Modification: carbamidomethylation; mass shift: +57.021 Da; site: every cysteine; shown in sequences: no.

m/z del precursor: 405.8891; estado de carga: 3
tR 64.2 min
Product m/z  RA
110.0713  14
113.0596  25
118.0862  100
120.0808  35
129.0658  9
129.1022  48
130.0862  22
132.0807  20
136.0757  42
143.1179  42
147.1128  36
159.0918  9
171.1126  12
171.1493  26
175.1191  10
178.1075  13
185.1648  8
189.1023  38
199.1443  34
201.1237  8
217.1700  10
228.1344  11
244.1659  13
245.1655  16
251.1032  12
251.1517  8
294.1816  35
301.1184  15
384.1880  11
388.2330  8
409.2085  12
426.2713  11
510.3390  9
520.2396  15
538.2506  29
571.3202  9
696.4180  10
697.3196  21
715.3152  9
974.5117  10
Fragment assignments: 129.1022 y1-18 | 136.0757 Imm-Y | 147.1128 y1 | 130.0862 y1-17 | 520.2396 b5 | 110.0713 Imm-H | 974.5117 y7 | 696.4180 y5 | 159.0918 Imm-W | 129.0658 b2 | 510.3390 y4
Leading candidate: AGLDYWHLLK
Probability: 99%
Modifications: none
Theoretical neutral mass: 1214.6448 Da
Precursor mass error: +0.6 ppm
Matched intensity: 27%
Cleavages seen: 5 of 9
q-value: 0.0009
Observed mass: 1214.645 Da
Residues the ladder does not order: A1-G2, D4-Y5, H7-L9

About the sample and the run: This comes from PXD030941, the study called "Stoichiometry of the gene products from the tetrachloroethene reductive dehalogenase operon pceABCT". Organism of origin: Dehalobacter restrictus. Cleavage enzyme: trypsin. The measurements used Orbitrap Exploris 480 as the mass spectrometer and HCD for fragmentation.